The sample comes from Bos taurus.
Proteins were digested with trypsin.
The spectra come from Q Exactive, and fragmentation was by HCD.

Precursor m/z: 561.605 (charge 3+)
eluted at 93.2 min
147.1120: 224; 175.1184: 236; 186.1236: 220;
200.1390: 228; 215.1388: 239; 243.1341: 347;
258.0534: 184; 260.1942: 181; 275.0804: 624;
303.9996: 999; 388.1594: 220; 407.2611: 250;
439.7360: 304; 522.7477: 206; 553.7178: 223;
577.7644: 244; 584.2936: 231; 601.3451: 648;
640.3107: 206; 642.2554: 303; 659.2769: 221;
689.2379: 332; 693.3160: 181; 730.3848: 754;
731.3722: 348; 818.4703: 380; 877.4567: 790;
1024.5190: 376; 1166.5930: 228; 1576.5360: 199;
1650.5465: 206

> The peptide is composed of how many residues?
14 residues in total.

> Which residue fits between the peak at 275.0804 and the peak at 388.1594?
The difference is 113.0790, which corresponds to leucine or isoleucine (L/I), residue mass 113.0841.

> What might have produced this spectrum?
C[Carbamidomethyl]NLEAAFFEGHFLK
Probability correct: 99%

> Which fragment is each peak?
y1 = 147.11, internal LE-28 = 215.14, internal LE = 243.13, b2-17 = 258.05, y2 = 260.19, b2 = 275.08, b3 = 388.16, y3 = 407.26, y5 = 601.35, b6-17 = 642.26, b6 = 659.28, y6 = 730.38, y7 = 877.46, y8 = 1024.52, y10 = 1166.59